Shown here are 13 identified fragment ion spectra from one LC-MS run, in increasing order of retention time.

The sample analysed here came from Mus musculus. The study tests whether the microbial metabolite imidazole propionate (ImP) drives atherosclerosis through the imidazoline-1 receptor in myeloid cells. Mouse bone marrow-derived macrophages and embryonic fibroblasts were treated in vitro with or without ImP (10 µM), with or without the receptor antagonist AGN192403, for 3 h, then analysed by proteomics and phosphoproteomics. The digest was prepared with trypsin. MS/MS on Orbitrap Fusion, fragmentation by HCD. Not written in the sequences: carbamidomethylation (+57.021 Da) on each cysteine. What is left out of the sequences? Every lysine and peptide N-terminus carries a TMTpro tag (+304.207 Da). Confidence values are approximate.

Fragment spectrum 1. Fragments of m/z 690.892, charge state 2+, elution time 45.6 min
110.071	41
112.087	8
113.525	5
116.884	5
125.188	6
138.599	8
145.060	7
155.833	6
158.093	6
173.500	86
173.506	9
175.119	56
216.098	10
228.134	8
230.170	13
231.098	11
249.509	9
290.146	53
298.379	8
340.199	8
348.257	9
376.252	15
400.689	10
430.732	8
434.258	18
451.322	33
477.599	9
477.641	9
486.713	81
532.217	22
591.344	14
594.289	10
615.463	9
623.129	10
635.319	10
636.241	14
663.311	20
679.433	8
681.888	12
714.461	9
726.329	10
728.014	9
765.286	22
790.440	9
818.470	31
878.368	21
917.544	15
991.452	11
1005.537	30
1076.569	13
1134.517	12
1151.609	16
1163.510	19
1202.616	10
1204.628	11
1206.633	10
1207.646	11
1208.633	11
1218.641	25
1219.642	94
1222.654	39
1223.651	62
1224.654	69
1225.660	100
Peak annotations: 112.087: immonium R-NH3, 158.093: y1-NH3+, 175.119: y1+, 348.257: a1+, 376.252: b1+, 430.732: y8-NH3++, 591.344: b4+, 681.888: prec-H2O++, 790.440: y7+, 818.470: b6+, 917.544: b7+, 1005.537: y10+
Top candidate: AGASLNVSTTR
Reliability: 98%
Modifications: only the fixed ones
Formula: C51[13C]7H102N16[15N]2O20
Residues whose order the peaks leave open: G2-S4, L5-N6, S8-T10

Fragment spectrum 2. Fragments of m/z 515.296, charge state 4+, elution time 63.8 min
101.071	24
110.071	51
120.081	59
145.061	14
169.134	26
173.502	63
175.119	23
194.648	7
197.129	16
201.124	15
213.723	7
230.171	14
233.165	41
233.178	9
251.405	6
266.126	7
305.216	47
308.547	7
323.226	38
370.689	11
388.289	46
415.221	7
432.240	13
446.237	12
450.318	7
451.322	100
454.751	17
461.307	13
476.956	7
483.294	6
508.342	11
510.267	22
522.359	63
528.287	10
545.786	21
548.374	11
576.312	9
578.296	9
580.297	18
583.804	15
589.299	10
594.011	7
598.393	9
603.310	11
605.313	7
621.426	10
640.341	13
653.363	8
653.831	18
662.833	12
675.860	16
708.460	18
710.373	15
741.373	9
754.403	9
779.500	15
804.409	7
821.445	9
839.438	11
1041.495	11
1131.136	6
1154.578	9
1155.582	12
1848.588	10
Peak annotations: 101.071: immonium Q, 110.071: immonium H, 120.081: immonium F, 305.216: intact tag, 451.322: y1+, 522.359: y2+, 576.312: b8++, 621.426: y3+, 640.341: b9++, 675.860: b10++, 708.460: y4+, 710.373: b11-H2O++, 779.500: y5+
Top candidate: LFGGSFTHQASVAK
Reliability: 90%
Modifications: only the fixed ones
Formula: C82[13C]14H150N20[15N]4O25
Residues whose order the peaks leave open: L1-H8

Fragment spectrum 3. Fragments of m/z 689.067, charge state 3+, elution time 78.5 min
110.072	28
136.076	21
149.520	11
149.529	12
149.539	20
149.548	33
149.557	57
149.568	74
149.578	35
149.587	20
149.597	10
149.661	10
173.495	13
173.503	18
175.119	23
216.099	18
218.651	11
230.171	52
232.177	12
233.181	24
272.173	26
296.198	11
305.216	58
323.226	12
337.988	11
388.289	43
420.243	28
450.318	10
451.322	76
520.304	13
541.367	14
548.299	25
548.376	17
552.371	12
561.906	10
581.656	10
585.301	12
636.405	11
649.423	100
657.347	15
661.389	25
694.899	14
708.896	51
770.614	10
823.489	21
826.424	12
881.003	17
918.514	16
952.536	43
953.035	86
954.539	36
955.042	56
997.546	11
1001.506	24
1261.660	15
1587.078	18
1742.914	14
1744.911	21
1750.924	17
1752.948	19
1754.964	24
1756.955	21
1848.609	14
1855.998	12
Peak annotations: 136.076: immonium Y, 305.216: intact tag, 420.243: b1+, 451.322: y1+, 520.304: a3+, 541.367: y4++, 548.299: b3+, 552.371: y2+, 649.423: y3+, 661.389: b4+, 708.896: b7++, 823.489: y9++
Top candidate: DGAICYKPTK
Reliability: 99%
Modifications: only the fixed ones
Formula: C74[13C]21H156N16[15N]6O25S
Residues whose order the peaks leave open: G2-A3, C5-Y6

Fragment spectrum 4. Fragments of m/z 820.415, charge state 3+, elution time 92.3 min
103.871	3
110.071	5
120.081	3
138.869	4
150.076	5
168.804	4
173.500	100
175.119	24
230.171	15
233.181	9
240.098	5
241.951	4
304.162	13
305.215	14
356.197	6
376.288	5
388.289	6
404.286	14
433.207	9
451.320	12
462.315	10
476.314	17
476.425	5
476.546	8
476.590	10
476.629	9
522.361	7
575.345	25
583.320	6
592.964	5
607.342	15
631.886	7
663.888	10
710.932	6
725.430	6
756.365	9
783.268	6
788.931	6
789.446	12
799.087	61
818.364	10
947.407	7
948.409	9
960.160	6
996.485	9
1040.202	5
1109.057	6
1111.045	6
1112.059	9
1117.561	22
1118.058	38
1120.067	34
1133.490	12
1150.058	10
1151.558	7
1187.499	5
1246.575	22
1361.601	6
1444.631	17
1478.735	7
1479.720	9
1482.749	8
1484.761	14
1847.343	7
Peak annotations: 175.119: y1+, 304.162: y2+, 305.215: intact tag, 376.288: a1+, 404.286: b1+, 433.207: y3+, 476.314: b3++, 607.342: b5++, 663.888: b6++, 799.087: prec-CH4SO+++, 818.364: y6+, 947.407: y7+, 1133.490: y8+, 1246.575: y9+, 1361.601: y10+, 1444.631: y11-CH4SO+
Top candidate: VKDM(+15.99)DLWEQQEEER
Reliability: 99%
Modifications: oxidation on M4
Formula: C93[13C]14H169N23[15N]4O36S
Residues whose order the peaks leave open: K2-D3, Q9-E11

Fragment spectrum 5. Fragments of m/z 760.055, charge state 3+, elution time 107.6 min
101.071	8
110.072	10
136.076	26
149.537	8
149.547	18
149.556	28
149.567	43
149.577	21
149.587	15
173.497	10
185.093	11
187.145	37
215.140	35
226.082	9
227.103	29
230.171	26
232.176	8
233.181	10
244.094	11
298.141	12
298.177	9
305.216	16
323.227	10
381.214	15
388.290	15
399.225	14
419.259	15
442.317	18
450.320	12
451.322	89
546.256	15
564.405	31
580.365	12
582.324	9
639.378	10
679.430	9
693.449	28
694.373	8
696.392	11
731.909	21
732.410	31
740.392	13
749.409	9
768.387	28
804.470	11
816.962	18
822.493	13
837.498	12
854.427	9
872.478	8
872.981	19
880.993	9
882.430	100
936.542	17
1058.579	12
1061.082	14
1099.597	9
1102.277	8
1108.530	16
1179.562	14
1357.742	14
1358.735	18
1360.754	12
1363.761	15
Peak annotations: 136.076: immonium Y, 298.141: internal-PEA, 305.216: intact tag, 419.259: b1+, 451.322: y1+, 564.405: y2+, 582.324: b2+, 693.449: y3+, 740.392: a4+, 768.387: b4+, 822.493: y4+, 882.430: b5+, 936.542: y5+, 1099.597: y6+, 1108.530: b7+, 1179.562: b8+
Top candidate: NYGENPEAYNEELK
Reliability: 99%
Modifications: only the fixed ones
Formula: C88[13C]14H154N20[15N]4O34
Residues whose order the peaks leave open: G3-E4, P6-E7

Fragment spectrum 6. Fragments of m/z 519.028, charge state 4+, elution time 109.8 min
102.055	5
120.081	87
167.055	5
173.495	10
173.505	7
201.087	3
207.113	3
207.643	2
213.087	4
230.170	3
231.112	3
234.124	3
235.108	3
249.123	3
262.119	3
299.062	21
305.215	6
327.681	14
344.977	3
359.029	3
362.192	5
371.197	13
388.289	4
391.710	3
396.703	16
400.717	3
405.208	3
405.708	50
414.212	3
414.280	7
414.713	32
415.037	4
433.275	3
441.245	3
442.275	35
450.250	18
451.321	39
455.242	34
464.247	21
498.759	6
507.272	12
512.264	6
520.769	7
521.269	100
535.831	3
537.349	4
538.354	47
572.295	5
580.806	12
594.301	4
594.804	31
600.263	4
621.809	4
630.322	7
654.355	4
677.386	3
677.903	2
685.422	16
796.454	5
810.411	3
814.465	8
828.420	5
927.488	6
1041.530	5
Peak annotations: 102.055: immonium E, 120.081: immonium F, 201.087: internal-AE, 207.113: internal-FS-CO, 213.087: internal-PD, 234.124: internal-NF-CO, 235.108: internal-FS, 262.119: internal-NF, 305.215: intact tag, 327.681: b3++, 362.192: b4-H2O++, 371.197: b4++, 405.708: b5-H2O++, 414.280: a1+, 414.713: b5++, 442.275: b1+, 451.321: y1+, 455.242: b6-H2O++, 464.247: b6++, 512.264: b7-H2O++, 521.269: b7++, 538.354: y2+, 594.804: b8++, 600.263: internal-PDSSVN, 621.809: b9-NH3++, 630.322: b9++, 654.355: b3+, 685.422: y3+, 796.454: y4-H2O+, 810.411: b5-H2O+, 814.465: y4+, 828.420: b5+, 927.488: b6+, 1041.530: b7+
Top candidate: HPDSSVNFAEFSK
Reliability: 99%
Modifications: only the fixed ones
Formula: C81[13C]14H143N19[15N]4O28
Residues whose order the peaks leave open: P2-D3

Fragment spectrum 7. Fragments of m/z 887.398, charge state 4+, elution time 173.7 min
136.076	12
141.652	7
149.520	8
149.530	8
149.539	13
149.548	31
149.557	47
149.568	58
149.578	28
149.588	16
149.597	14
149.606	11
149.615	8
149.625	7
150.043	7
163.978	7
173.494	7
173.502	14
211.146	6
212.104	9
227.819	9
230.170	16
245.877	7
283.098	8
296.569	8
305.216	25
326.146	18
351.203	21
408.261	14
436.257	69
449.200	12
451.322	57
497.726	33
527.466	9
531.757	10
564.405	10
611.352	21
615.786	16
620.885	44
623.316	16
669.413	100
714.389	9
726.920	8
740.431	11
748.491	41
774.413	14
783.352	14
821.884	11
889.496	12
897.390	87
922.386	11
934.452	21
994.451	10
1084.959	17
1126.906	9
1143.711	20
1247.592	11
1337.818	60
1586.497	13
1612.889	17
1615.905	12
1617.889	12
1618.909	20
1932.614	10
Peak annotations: 136.076: immonium Y, 212.104: internal-PGG, 305.216: intact tag, 326.146: internal-PGGN, 451.322: y1+, 611.352: y2+, 623.316: b3+, 774.413: y3+, 783.352: b4+, 897.390: b5+, 922.386: y12++, 934.452: y4+, 994.451: b6+, 1084.959: y16++, 1247.592: b9-H2O+
Top candidate: SCACNPLGTIPGGNPCDSETGYCYCK
Reliability: 90%
Modifications: only the fixed ones
Formula: C134[13C]14H230N36[15N]4O50S5
Residues whose order the peaks leave open: S1-A3, L7-I10, P11-N14, P15-Y22

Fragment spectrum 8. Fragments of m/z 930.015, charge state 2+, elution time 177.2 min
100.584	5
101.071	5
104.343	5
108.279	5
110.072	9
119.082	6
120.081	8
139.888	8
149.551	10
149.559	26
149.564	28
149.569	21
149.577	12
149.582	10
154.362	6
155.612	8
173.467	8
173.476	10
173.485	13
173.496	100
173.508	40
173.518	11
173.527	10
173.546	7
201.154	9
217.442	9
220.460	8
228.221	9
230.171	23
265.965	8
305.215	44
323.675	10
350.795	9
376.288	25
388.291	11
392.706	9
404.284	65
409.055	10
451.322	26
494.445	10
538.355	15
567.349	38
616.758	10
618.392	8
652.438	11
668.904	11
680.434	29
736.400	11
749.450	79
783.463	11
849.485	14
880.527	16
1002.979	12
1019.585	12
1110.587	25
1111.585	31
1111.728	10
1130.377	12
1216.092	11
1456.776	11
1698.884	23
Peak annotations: 305.215: intact tag, 376.288: a1+, 404.284: b1+, 451.322: y1+, 538.355: y2+, 567.349: b2+, 652.438: a3+, 680.434: b3+, 749.450: y4+, 1110.587: b6+, 1111.585: b6+ iso1
Top candidate: VYLWEDPNSK
Reliability: 99%
Modifications: only the fixed ones
Formula: C74[13C]14H133N15[15N]4O24
Residues whose order the peaks leave open: W4-D6, P7-N8

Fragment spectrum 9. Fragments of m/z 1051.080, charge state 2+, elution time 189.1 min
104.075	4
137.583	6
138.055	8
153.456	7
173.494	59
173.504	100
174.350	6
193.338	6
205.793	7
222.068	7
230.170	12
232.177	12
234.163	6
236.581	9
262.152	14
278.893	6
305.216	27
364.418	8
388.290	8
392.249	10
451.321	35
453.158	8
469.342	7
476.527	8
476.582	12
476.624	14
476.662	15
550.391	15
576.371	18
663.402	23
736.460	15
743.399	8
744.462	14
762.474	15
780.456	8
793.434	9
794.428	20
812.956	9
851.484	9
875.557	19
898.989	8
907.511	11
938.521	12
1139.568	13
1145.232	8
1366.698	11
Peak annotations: 305.216: intact tag, 392.249: b1+, 451.321: y1+, 550.391: y2+, 576.371: b3+, 663.402: b4+, 736.460: y4+, 744.462: b5-H2O+, 762.474: b5+, 851.484: y5+, 875.557: b6+, 1139.568: y8+
Top candidate: SLASVLSGACDGEVK
Reliability: 99%
Modifications: only the fixed ones
Formula: C77[13C]14H155N19[15N]4O30S
Residues whose order the peaks leave open: L2-A3, G8-C10, G12-E13

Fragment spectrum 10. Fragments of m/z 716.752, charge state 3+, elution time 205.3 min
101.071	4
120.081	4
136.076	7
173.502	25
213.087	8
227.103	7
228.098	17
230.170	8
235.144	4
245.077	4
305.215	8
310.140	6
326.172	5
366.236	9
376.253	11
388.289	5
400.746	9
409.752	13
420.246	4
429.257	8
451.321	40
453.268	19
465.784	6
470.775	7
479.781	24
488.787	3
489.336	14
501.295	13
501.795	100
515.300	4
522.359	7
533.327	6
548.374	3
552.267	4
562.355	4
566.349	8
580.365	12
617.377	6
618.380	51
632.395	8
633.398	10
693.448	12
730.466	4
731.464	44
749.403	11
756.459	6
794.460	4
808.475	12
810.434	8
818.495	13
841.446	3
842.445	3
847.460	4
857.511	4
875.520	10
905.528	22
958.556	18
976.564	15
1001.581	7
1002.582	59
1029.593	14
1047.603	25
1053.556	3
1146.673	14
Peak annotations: 213.087: internal-PD, 305.215: intact tag, 310.140: internal-PPD, 326.172: internal-PDL, 376.253: b1+, 451.321: y1+, 453.268: y5++, 489.336: b2+, 501.795: y6++, 552.267: internal-PPDLE, 562.355: y2-H2O+, 580.365: y2+, 618.380: b3+, 693.448: y3+, 731.464: b4+, 808.475: y4+, 818.495: b5+, 857.511: b6-H2O+, 875.520: b6+, 905.528: y5+, 958.556: b7-H2O+, 976.564: b7+, 1002.582: y6+, 1029.593: b8-H2O+, 1047.603: b8+, 1146.673: b9+
Top candidate: ALELSGTAVPPDLEK
Reliability: 99%
Modifications: only the fixed ones
Formula: C84[13C]14H164N18[15N]4O30
Residues whose order the peaks leave open: none

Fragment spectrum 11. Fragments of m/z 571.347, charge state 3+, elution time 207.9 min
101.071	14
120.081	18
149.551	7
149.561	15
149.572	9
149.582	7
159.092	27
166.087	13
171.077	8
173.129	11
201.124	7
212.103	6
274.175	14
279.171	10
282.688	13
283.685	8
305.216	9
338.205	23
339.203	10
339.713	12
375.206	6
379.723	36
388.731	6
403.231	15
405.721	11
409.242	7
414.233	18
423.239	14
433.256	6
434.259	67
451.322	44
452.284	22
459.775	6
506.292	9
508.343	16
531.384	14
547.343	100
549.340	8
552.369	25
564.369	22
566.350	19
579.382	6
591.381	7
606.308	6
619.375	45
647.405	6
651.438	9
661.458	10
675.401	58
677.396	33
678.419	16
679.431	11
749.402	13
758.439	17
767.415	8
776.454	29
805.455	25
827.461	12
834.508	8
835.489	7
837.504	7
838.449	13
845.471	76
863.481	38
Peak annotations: 101.071: immonium Q, 120.081: immonium F, 305.216: intact tag, 451.322: y1+, 452.284: b1+, 549.340: b2+, 566.350: y2+, 677.396: b3+, 679.431: y3+, 837.504: y5+
Top candidate: FPQVVSALDK
Reliability: 99%
Modifications: only the fixed ones
Formula: C67[13C]14H132N14[15N]4O21
Residues whose order the peaks leave open: S6-A7

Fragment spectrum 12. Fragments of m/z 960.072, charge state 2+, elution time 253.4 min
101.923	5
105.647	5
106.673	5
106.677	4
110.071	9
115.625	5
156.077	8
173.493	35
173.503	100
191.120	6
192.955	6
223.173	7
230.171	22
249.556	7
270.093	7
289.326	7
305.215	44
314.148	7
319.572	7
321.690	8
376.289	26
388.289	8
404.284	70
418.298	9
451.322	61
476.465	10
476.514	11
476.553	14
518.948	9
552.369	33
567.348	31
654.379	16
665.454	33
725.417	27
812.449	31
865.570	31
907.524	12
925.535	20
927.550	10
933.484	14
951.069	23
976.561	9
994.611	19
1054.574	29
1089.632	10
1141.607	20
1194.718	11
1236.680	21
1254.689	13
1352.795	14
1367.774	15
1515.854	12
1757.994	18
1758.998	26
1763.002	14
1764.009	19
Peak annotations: 305.215: intact tag, 376.289: a1+, 404.284: b1+, 451.322: y1+, 552.369: y2+, 567.348: b2+, 654.379: b3+, 665.454: y3+, 725.417: b4+, 812.449: b5+, 865.570: y5+, 907.524: b6-H2O+, 925.535: b6+, 951.069: prec-H2O++, 994.611: y6+, 1054.574: b7+, 1141.607: b8+, 1194.718: y8+, 1236.680: b9-H2O+, 1254.689: b9+, 1352.795: y10+, 1367.774: b10+, 1515.854: y11+
Top candidate: VYSASLESLLTK
Reliability: 99%
Modifications: only the fixed ones
Formula: C75[13C]14H149N15[15N]4O26
Residues whose order the peaks leave open: none

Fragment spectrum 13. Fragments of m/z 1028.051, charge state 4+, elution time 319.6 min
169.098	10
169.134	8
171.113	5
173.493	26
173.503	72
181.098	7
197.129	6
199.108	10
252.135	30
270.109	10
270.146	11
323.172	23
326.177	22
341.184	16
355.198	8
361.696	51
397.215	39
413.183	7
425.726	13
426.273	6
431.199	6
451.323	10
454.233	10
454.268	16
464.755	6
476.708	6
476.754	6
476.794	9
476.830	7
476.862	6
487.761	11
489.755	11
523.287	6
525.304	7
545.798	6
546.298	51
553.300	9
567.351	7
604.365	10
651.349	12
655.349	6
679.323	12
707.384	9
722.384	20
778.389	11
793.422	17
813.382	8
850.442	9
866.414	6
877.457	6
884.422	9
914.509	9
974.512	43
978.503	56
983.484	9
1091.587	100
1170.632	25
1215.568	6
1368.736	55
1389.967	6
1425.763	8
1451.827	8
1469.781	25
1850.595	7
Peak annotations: 252.135: internal-PAT-H2O, 270.109: internal-PDG, 270.146: internal-PAT, 341.184: internal-PATA, 431.199: internal-PTMT, 454.233: internal-PDGLA, 454.268: internal-PATAL, 487.761: y9++, 523.287: b2+, 553.300: internal-PDGLAV, 567.351: internal-PATALL, 651.349: b3+, 679.323: y6+, 722.384: b4+, 778.389: y7+, 793.422: b5+, 850.442: b6+, 877.457: y8+, 914.509: b7-CH4SO+, 974.512: y9+, 978.503: b7+, 1091.587: b8+, 1170.632: y11+, 1368.736: y13+, 1425.763: y28++, 1469.781: y14+
Top candidate: AM(+15.99)QAAGQIPATALLPTMTPDGLAVTPTPVPVVGSQMTR
Reliability: 90%
Modifications: oxidation on M2
Formula: C173[13C]7H303N45[15N]2O55S3
Residues whose order the peaks leave open: A1-M2, P9-A10, T11-V24, P26-T27, P28-V29, G33-R38